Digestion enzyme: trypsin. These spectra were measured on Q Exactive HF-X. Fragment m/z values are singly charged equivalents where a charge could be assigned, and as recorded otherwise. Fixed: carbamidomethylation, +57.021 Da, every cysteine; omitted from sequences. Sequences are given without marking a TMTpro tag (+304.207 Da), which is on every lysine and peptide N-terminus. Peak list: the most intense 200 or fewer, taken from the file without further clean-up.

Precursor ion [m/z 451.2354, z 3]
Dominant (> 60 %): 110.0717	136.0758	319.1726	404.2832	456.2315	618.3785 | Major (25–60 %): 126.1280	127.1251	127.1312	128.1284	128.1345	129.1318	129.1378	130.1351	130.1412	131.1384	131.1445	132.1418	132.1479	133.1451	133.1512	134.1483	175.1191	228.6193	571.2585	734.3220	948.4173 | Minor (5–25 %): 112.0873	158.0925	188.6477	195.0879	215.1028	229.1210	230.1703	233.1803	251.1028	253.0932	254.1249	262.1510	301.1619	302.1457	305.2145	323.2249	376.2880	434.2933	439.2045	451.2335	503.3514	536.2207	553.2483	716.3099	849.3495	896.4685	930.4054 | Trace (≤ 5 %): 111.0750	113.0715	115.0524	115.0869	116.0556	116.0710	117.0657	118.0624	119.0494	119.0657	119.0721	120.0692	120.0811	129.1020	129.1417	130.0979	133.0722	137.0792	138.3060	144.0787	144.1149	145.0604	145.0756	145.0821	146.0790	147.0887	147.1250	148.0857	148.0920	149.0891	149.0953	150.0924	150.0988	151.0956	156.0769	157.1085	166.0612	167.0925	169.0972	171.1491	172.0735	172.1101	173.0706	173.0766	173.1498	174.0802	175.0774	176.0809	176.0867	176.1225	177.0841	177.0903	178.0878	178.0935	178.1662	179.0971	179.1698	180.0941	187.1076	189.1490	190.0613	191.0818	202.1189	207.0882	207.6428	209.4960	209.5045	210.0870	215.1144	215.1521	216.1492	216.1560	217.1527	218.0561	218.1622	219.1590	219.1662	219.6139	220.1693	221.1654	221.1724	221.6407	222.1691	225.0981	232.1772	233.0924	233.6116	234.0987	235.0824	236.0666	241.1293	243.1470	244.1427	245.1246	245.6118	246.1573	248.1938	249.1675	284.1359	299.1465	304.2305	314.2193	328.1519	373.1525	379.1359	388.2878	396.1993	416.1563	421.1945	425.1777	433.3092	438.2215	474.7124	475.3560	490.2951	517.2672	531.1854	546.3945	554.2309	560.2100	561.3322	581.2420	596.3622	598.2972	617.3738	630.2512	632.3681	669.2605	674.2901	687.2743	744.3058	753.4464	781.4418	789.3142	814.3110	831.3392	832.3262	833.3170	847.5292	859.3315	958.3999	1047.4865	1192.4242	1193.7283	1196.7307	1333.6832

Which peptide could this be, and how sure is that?
1) VVDYDHGSR (near certain, 99%)

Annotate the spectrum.
y1	175.1191
y2	262.1510
y3	319.1726
y4	456.2315
y4++	228.6193
y5	571.2585
y6	734.3220
y7	849.3495
y7++	425.1777
y8	948.4173
y8++	474.7124
b1	404.2832
b2	503.3514
b3	618.3785
b4	781.4418
b5	896.4685
b6++	517.2672
y1-H2O	157.1085
y1-NH3	158.0925
y2-H2O	244.1427
y2-NH3	245.1246
y3-H2O	301.1619
y3-NH3	302.1457
y4-H2O	438.2215
y4-NH3	439.2045
y4-H2O++	219.6139
y5-H2O	553.2483
y5-NH3	554.2309
y6-H2O	716.3099
y7-H2O	831.3392
y7-NH3	832.3262
y8-H2O	930.4054
a1	376.2880
a2	475.3560
a4	753.4464
precursor+++	451.2335
internal-GS-CO	117.0657
internal-GS	145.0604
internal-HG-CO	167.0925
internal-VD-CO	187.1076
internal-HG	195.0879
internal-VD	215.1028
internal-DH-CO	225.0981
internal-DH	253.0932
internal-YDH	416.1563
internal-DYDH	531.1854
Imm-H	110.0717
Imm-R-NH3	112.0873
Imm-Y	136.0758
cleaved tag	305.2145
reporter ion	126.1280
reporter ion	127.1251
reporter ion	127.1312
reporter ion	128.1284
reporter ion	128.1345
reporter ion	129.1318
reporter ion	129.1378
reporter ion	129.1417
reporter ion	130.1351
reporter ion	130.1412
reporter ion	131.1384
reporter ion	131.1445
reporter ion	132.1418
reporter ion	132.1479
reporter ion	133.1451
reporter ion	133.1512
reporter ion	134.1483
Imm-H M+1	111.0750
Imm-Y M+1	137.0792
y1 M+1	176.1225
y4++ M+1	229.1210
y7-NH3 M+1	833.3170